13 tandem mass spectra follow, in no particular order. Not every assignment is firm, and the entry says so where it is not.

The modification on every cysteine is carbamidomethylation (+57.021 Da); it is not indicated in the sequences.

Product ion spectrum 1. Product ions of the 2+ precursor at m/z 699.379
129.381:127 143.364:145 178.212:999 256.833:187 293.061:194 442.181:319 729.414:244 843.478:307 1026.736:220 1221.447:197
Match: MFYLIGLGLGDAK - 0.60
Explained peaks:
129.381 127 unassigned
143.364 145 unassigned
178.212 999 unassigned
256.833 187 unassigned
293.061 194 unassigned
442.181 319 b3
729.414 244 unassigned
843.478 307 y9
1026.736 220 unassigned
1221.447 197 unassigned

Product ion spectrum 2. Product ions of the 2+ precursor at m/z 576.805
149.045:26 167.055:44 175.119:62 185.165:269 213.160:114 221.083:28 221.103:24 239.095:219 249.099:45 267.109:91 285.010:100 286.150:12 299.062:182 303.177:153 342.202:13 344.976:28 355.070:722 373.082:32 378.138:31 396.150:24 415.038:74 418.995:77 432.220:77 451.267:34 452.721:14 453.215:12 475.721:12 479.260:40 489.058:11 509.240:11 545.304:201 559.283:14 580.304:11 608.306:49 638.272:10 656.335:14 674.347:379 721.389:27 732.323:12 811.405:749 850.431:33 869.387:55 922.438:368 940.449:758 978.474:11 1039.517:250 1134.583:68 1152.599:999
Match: LVEHEIEQR - 0.99
Monoisotopic mass: 1151.5935 Da; Intensity explained: 73%; Bonds covered: 8 of 8
Explained peaks:
149.045 26 unassigned
167.055 44 unassigned
175.119 62 y1
185.165 269 a2
213.160 114 b2
221.083 28 unassigned
221.103 24 unassigned
239.095 219 unassigned
249.099 45 int. EH-H2O
267.109 91 int. EH
285.010 100 unassigned
286.150 12 y2-NH3
299.062 182 unassigned
303.177 153 y2
342.202 13 b3
344.976 28 unassigned
355.070 722 unassigned
373.082 32 unassigned
378.138 31 int. EHE-H2O
396.150 24 int. EHE
415.038 74 unassigned
418.995 77 unassigned
432.220 77 y3
451.267 34 a4
452.721 14 unassigned
453.215 12 unassigned
475.721 12 unassigned
479.260 40 b4
489.058 11 unassigned
509.240 11 unassigned
545.304 201 y4
559.283 14 unassigned
580.304 11 unassigned
608.306 49 b5
638.272 10 unassigned
656.335 14 y5-H2O
674.347 379 y5
721.389 27 b6
732.323 12 unassigned
811.405 749 y6
850.431 33 b7
869.387 55 unassigned
922.438 368 y7-H2O
940.449 758 y7
978.474 11 unassigned
1039.517 250 y8
1134.583 68 unassigned
1152.599 999 prec

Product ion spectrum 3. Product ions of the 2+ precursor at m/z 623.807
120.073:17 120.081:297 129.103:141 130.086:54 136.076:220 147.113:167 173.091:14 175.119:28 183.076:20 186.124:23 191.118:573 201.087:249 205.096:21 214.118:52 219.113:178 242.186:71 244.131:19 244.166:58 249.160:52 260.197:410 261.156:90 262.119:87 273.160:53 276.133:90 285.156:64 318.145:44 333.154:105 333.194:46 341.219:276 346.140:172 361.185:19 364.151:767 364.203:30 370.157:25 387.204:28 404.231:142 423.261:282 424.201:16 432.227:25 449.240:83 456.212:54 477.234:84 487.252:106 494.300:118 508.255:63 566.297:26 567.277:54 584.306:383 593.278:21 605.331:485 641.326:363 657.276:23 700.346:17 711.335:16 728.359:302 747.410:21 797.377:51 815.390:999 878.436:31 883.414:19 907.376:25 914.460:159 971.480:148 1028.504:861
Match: AFGGVSSGPPENK - 0.99
Monoisotopic mass: 1245.5990 Da; Intensity explained: 59%; Bonds covered: 10 of 12
Explained peaks:
120.073 17 unassigned
120.081 297 imm. F
129.103 141 y1-H2O
130.086 54 y1-NH3
136.076 220 unassigned
147.113 167 y1
173.091 14 unassigned
175.119 28 unassigned
183.076 20 unassigned
186.124 23 unassigned
191.118 573 a2
201.087 249 unassigned
205.096 21 int. FG
214.118 52 int. GGV
219.113 178 b2
242.186 71 unassigned
244.131 19 y2-NH3
244.166 58 unassigned
249.160 52 unassigned
260.197 410 unassigned
261.156 90 y2
262.119 87 int. FGG
273.160 53 unassigned
276.133 90 b3
285.156 64 unassigned
318.145 44 unassigned
333.154 105 b4
333.194 46 unassigned
341.219 276 unassigned
346.140 172 unassigned
361.185 19 int. FGGV
364.151 767 unassigned
364.203 30 unassigned
370.157 25 unassigned
387.204 28 unassigned
404.231 142 a5
423.261 282 unassigned
424.201 16 unassigned
432.227 25 b5
449.240 83 unassigned
456.212 54 unassigned
477.234 84 y10-H2O^2+
487.252 106 y4
494.300 118 unassigned
508.255 63 unassigned
566.297 26 y5-H2O
567.277 54 y5-NH3
584.306 383 y5
593.278 21 unassigned
605.331 485 unassigned
641.326 363 y6
657.276 23 unassigned
700.346 17 unassigned
711.335 16 y7-NH3
728.359 302 y7
747.410 21 unassigned
797.377 51 y8-H2O
815.390 999 y8
878.436 31 unassigned
883.414 19 unassigned
907.376 25 unassigned
914.460 159 y9
971.480 148 y10
1028.504 861 y11

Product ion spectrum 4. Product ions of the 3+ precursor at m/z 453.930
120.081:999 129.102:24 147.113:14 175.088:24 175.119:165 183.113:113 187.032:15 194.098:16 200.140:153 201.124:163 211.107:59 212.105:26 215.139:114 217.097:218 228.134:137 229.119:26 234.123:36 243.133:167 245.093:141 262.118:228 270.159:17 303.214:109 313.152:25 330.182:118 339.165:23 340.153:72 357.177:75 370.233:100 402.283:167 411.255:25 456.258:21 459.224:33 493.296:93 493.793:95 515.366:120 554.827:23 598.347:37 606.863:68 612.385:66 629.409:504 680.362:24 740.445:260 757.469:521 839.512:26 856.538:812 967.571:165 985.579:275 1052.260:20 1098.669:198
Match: FNLEVQNLVKR - 0.99
Monoisotopic mass: 1358.7670 Da; Intensity explained: 87%; Bonds covered: 10 of 10
Explained peaks:
120.081 999 imm. F
129.102 24 unassigned
147.113 14 unassigned
175.088 24 unassigned
175.119 165 y1
183.113 113 unassigned
187.032 15 unassigned
194.098 16 unassigned
200.140 153 int. NL-CO
201.124 163 int. EV-CO
211.107 59 int. EV-H2O
212.105 26 unassigned
215.139 114 int. LE-CO
217.097 218 unassigned
228.134 137 int. NL
229.119 26 int. EV
234.123 36 a2
243.133 167 int. LE
245.093 141 b2-NH3
262.118 228 b2
270.159 17 unassigned
303.214 109 y2
313.152 25 unassigned
330.182 118 unassigned
339.165 23 int. NLE-H2O
340.153 72 unassigned
357.177 75 int. NLE
370.233 100 unassigned
402.283 167 y3
411.255 25 unassigned
456.258 21 unassigned
459.224 33 unassigned
493.296 93 y8^2+
493.793 95 y8^2+ isotope
515.366 120 y4
554.827 23 unassigned
598.347 37 y10-NH3^2+
606.863 68 y10^2+
612.385 66 y5-NH3
629.409 504 y5
680.362 24 unassigned
740.445 260 y6-NH3
757.469 521 y6
839.512 26 y7-NH3
856.538 812 y7
967.571 165 y8-H2O
985.579 275 y8
1052.260 20 unassigned
1098.669 198 y9

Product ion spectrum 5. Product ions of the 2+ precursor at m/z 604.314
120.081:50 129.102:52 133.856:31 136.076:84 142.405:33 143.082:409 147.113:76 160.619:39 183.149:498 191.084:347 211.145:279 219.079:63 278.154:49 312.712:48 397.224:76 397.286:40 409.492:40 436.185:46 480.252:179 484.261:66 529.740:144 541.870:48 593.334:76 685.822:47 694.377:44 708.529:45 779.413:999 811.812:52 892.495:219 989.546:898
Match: SMPIWLTTMK - 0.99
Monoisotopic mass: 1206.6141 Da; Intensity explained: 75%; Bonds covered: 7 of 9
Explained peaks:
120.081 50 unassigned
129.102 52 y1-H2O
133.856 31 unassigned
136.076 84 unassigned
142.405 33 unassigned
143.082 409 unassigned
147.113 76 y1
160.619 39 unassigned
183.149 498 int. PI-CO
191.084 347 a2
211.145 279 int. PI
219.079 63 b2
278.154 49 y2
312.712 48 unassigned
397.224 76 int. PIW
397.286 40 unassigned
409.492 40 unassigned
436.185 46 unassigned
480.252 179 y4
484.261 66 unassigned
529.740 144 unassigned
541.870 48 unassigned
593.334 76 y5
685.822 47 unassigned
694.377 44 unassigned
708.529 45 unassigned
779.413 999 y6
811.812 52 unassigned
892.495 219 y7
989.546 898 y8

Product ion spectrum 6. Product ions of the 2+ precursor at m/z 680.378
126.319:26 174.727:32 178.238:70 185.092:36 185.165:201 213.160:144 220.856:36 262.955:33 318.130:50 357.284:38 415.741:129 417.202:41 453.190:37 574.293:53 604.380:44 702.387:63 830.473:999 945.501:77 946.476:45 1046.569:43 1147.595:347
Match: LVTTDPEISTRK - 0.90
Monoisotopic mass: 1358.7405 Da; Intensity explained: 80%; Bonds covered: 4 of 11
Explained peaks:
126.319 26 unassigned
174.727 32 unassigned
178.238 70 unassigned
185.092 36 unassigned
185.165 201 a2
213.160 144 b2
220.856 36 unassigned
262.955 33 unassigned
318.130 50 int. TTD
357.284 38 unassigned
415.741 129 y7^2+
417.202 41 int. VTTD
453.190 37 unassigned
574.293 53 unassigned
604.380 44 y5
702.387 63 unassigned
830.473 999 y7
945.501 77 y8
946.476 45 unassigned
1046.569 43 unassigned
1147.595 347 y10

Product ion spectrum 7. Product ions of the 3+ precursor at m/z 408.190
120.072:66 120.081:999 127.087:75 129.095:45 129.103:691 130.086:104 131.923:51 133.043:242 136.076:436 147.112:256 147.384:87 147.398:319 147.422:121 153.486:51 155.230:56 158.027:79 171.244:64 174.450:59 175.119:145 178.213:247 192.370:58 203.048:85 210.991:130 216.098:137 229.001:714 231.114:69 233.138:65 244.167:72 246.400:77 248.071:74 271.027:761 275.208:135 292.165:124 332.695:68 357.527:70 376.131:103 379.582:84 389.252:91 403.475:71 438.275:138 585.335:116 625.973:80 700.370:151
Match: CSQFDFYKK - 0.99
Monoisotopic mass: 1221.5488 Da; Intensity explained: 45%; Bonds covered: 7 of 8
Explained peaks:
120.072 66 unassigned
120.081 999 imm. F
127.087 75 unassigned
129.095 45 unassigned
129.103 691 y1-H2O
130.086 104 y1-NH3
131.923 51 unassigned
133.043 242 a1
136.076 436 imm. Y
147.112 256 y1
147.384 87 unassigned
147.398 319 unassigned
147.422 121 unassigned
153.486 51 unassigned
155.230 56 unassigned
158.027 79 unassigned
171.244 64 unassigned
174.450 59 unassigned
175.119 145 unassigned
178.213 247 unassigned
192.370 58 unassigned
203.048 85 unassigned
210.991 130 unassigned
216.098 137 unassigned
229.001 714 unassigned
231.114 69 unassigned
233.138 65 unassigned
244.167 72 unassigned
246.400 77 unassigned
248.071 74 b2
271.027 761 unassigned
275.208 135 y2
292.165 124 unassigned
332.695 68 unassigned
357.527 70 unassigned
376.131 103 b3
379.582 84 unassigned
389.252 91 unassigned
403.475 71 unassigned
438.275 138 y3
585.335 116 y4
625.973 80 unassigned
700.370 151 y5

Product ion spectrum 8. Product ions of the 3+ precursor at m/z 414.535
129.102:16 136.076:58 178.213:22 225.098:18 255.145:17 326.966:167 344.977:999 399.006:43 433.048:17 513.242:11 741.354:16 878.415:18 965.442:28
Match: LYSHDLHNDK - 0.90
Monoisotopic mass: 1240.5836 Da; Intensity explained: 10%; Bonds covered: 4 of 9
Explained peaks:
129.102 16 y1-H2O
136.076 58 imm. Y
178.213 22 unassigned
225.098 18 unassigned
255.145 17 unassigned
326.966 167 unassigned
344.977 999 unassigned
399.006 43 unassigned
433.048 17 unassigned
513.242 11 y4
741.354 16 y6
878.415 18 y7
965.442 28 y8

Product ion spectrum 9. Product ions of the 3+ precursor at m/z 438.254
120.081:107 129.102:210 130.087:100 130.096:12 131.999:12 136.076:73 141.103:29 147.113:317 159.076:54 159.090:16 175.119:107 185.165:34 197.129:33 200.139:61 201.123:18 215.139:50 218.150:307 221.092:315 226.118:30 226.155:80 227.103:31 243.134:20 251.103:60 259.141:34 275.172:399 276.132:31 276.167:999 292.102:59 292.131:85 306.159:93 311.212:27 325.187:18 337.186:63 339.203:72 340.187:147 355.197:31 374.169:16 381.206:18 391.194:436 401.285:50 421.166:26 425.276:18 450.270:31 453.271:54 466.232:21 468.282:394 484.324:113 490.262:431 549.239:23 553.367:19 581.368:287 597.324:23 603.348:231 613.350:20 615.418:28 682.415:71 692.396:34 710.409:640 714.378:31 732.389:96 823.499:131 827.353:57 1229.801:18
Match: KPELIEIVDTR - 0.99
Monoisotopic mass: 1311.7398 Da; Intensity explained: 60%; Bonds covered: 9 of 10
Explained peaks:
120.081 107 unassigned
129.102 210 unassigned
130.087 100 unassigned
130.096 12 unassigned
131.999 12 unassigned
136.076 73 unassigned
141.103 29 unassigned
147.113 317 unassigned
159.076 54 unassigned
159.090 16 unassigned
175.119 107 y1
185.165 34 unassigned
197.129 33 unassigned
200.139 61 unassigned
201.123 18 unassigned
215.139 50 int. EL-CO
218.150 307 unassigned
221.092 315 unassigned
226.118 30 unassigned
226.155 80 b2
227.103 31 int. PE
243.134 20 int. EL
251.103 60 unassigned
259.141 34 y2-NH3
275.172 399 unassigned
276.132 31 unassigned
276.167 999 y2
292.102 59 unassigned
292.131 85 unassigned
306.159 93 unassigned
311.212 27 unassigned
325.187 18 unassigned
337.186 63 b3-H2O
339.203 72 unassigned
340.187 147 int. PEL
355.197 31 b3
374.169 16 y3-NH3
381.206 18 unassigned
391.194 436 y3
401.285 50 unassigned
421.166 26 unassigned
425.276 18 unassigned
450.270 31 b4-H2O
453.271 54 b8-NH3^2+
466.232 21 unassigned
468.282 394 b4
484.324 113 unassigned
490.262 431 y4
549.239 23 unassigned
553.367 19 unassigned
581.368 287 b5
597.324 23 unassigned
603.348 231 y5
613.350 20 unassigned
615.418 28 unassigned
682.415 71 a6
692.396 34 b6-H2O
710.409 640 b6
714.378 31 y6-H2O
732.389 96 y6
823.499 131 b7
827.353 57 unassigned
1229.801 18 unassigned

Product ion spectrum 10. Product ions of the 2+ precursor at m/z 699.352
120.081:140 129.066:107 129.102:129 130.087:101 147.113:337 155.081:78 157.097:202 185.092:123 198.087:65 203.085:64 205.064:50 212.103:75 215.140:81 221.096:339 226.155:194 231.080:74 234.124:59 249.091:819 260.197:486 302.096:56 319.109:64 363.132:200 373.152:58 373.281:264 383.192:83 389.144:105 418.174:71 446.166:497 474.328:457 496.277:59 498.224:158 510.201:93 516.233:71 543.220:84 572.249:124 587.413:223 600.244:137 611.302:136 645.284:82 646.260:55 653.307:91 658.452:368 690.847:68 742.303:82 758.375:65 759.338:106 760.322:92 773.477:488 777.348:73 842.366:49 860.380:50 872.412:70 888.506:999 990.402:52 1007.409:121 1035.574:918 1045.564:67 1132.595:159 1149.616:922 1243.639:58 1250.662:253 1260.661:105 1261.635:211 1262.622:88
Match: M[Oxidation]TNFDDALTIIK - 0.99
Monoisotopic mass: 1396.6908 Da; Intensity explained: 67%; Bonds covered: 11 of 11
Explained peaks:
120.081 140 imm. F
129.066 107 unassigned
129.102 129 y1-H2O
130.087 101 y1-NH3
147.113 337 y1
155.081 78 unassigned
157.097 202 unassigned
185.092 123 b2-CH4SO
198.087 65 unassigned
203.085 64 unassigned
205.064 50 unassigned
212.103 75 unassigned
215.140 81 int. LT
221.096 339 a2
226.155 194 unassigned
231.080 74 b2-H2O
234.124 59 unassigned
249.091 819 b2
260.197 486 y2
302.096 56 int. DDA
319.109 64 unassigned
363.132 200 b3
373.152 58 unassigned
373.281 264 y3
383.192 83 unassigned
389.144 105 unassigned
418.174 71 unassigned
446.166 497 unassigned
474.328 457 y4
496.277 59 unassigned
498.224 158 unassigned
510.201 93 b4
516.233 71 unassigned
543.220 84 unassigned
572.249 124 unassigned
587.413 223 y5
600.244 137 unassigned
611.302 136 unassigned
645.284 82 unassigned
646.260 55 unassigned
653.307 91 unassigned
658.452 368 y6
690.847 68 unassigned
742.303 82 unassigned
758.375 65 unassigned
759.338 106 unassigned
760.322 92 unassigned
773.477 488 y7
777.348 73 unassigned
842.366 49 unassigned
860.380 50 b8-CH4SO
872.412 70 unassigned
888.506 999 y8
990.402 52 unassigned
1007.409 121 b9-H2O
1035.574 918 y9
1045.564 67 unassigned
1132.595 159 y10-NH3
1149.616 922 y10
1243.639 58 unassigned
1250.662 253 y11
1260.661 105 unassigned
1261.635 211 unassigned
1262.622 88 unassigned

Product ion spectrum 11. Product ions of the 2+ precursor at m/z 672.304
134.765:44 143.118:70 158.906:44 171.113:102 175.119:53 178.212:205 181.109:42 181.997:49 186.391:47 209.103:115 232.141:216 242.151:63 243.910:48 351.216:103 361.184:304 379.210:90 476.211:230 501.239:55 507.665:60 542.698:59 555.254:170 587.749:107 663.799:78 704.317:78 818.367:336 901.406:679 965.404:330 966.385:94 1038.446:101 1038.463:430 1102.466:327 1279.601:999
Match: AVAHM[Oxidation]NIDDEGR - 0.99
Monoisotopic mass: 1342.5936 Da; Intensity explained: 64%; Bonds covered: 9 of 11
Explained peaks:
134.765 44 unassigned
143.118 70 a2
158.906 44 unassigned
171.113 102 b2
175.119 53 y1
178.212 205 unassigned
181.109 42 int. AH-CO
181.997 49 unassigned
186.391 47 unassigned
209.103 115 int. AH
232.141 216 y2
242.151 63 b3
243.910 48 unassigned
351.216 103 a4
361.184 304 y3
379.210 90 b4
476.211 230 y4
501.239 55 unassigned
507.665 60 unassigned
542.698 59 unassigned
555.254 170 unassigned
587.749 107 unassigned
663.799 78 prec-NH3^2+
704.317 78 y6
818.367 336 y7
901.406 679 y8-CH4SO
965.404 330 y8
966.385 94 unassigned
1038.446 101 unassigned
1038.463 430 y9-CH4SO
1102.466 327 y9
1279.601 999 unassigned

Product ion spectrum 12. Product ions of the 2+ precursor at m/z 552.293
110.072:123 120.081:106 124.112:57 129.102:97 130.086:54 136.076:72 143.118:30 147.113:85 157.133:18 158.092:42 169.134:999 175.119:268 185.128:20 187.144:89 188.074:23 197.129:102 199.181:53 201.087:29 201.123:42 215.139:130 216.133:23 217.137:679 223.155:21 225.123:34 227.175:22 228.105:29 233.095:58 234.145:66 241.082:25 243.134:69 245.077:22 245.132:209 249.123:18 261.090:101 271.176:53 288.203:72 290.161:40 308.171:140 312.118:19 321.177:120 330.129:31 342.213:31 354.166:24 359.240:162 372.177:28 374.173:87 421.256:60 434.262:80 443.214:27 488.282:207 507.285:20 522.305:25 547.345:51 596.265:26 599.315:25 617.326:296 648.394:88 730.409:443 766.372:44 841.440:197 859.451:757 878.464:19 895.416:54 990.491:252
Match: LMELEEALR - 0.99
Monoisotopic mass: 1102.5692 Da; Intensity explained: 60%; Bonds covered: 8 of 8
Explained peaks:
110.072 123 unassigned
120.081 106 unassigned
124.112 57 unassigned
129.102 97 unassigned
130.086 54 unassigned
136.076 72 unassigned
143.118 30 unassigned
147.113 85 unassigned
157.133 18 int. AL-CO
158.092 42 y1-NH3
169.134 999 unassigned
175.119 268 y1
185.128 20 int. AL
187.144 89 unassigned
188.074 23 unassigned
197.129 102 unassigned
199.181 53 unassigned
201.087 29 int. EA
201.123 42 unassigned
215.139 130 int. EL-CO
216.133 23 unassigned
217.137 679 a2
223.155 21 unassigned
225.123 34 int. EL-H2O
227.175 22 unassigned
228.105 29 unassigned
233.095 58 int. ME-CO
234.145 66 unassigned
241.082 25 unassigned
243.134 69 int. EL
245.077 22 unassigned
245.132 209 b2
249.123 18 unassigned
261.090 101 int. ME
271.176 53 y2-NH3
288.203 72 y2
290.161 40 unassigned
308.171 140 unassigned
312.118 19 int. EEA-H2O
321.177 120 unassigned
330.129 31 int. EEA
342.213 31 y3-NH3
354.166 24 int. ELE-H2O
359.240 162 y3
372.177 28 int. ELE
374.173 87 b3
421.256 60 unassigned
434.262 80 unassigned
443.214 27 int. LEEA
488.282 207 y4
507.285 20 unassigned
522.305 25 unassigned
547.345 51 unassigned
596.265 26 unassigned
599.315 25 y5-H2O
617.326 296 y5
648.394 88 unassigned
730.409 443 y6
766.372 44 unassigned
841.440 197 y7-H2O
859.451 757 y7
878.464 19 unassigned
895.416 54 unassigned
990.491 252 y8

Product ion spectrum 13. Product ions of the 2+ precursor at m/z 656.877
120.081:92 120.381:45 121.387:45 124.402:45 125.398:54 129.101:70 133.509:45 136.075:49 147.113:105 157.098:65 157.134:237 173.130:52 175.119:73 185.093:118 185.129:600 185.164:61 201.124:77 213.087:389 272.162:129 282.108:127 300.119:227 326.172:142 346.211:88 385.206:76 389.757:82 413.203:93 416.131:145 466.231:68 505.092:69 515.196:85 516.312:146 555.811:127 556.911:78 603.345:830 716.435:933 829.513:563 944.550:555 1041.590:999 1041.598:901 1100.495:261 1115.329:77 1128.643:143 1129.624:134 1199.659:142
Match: LASPDILSGLAQK - 0.99
Monoisotopic mass: 1311.7398 Da; Intensity explained: 73%; Bonds covered: 10 of 12
Explained peaks:
120.081 92 unassigned
120.381 45 unassigned
121.387 45 unassigned
124.402 45 unassigned
125.398 54 unassigned
129.101 70 y1-H2O
133.509 45 unassigned
136.075 49 unassigned
147.113 105 y1
157.098 65 int. SP-CO
157.134 237 a2
173.130 52 int. LS-CO
175.119 73 unassigned
185.093 118 int. SP
185.129 600 b2
185.164 61 unassigned
201.124 77 int. LS
213.087 389 int. PD
272.162 129 b3
282.108 127 int. SPD-H2O
300.119 227 int. SPD
326.172 142 int. PDI
346.211 88 y3
385.206 76 unassigned
389.757 82 unassigned
413.203 93 int. SPDI
416.131 145 unassigned
466.231 68 b5-H2O
505.092 69 unassigned
515.196 85 unassigned
516.312 146 y5
555.811 127 y11-H2O^2+
556.911 78 unassigned
603.345 830 y6
716.435 933 y7
829.513 563 y8
944.550 555 y9
1041.590 999 unassigned
1041.598 901 y10
1100.495 261 unassigned
1115.329 77 unassigned
1128.643 143 y11
1129.624 134 unassigned
1199.659 142 y12

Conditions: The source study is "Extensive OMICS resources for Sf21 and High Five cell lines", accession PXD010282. Species listed for the study: Spodoptera frugiperda and Trichoplusia ni. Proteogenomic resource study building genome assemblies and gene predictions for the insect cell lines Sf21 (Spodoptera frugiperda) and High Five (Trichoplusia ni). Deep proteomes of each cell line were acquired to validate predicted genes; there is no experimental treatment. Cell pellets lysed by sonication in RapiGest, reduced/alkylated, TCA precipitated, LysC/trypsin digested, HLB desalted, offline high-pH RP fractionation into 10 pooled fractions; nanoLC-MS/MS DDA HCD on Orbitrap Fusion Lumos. Proteins were digested with trypsin. Where isotope peaks gave a fragment's charge, it was converted to its singly charged m/z.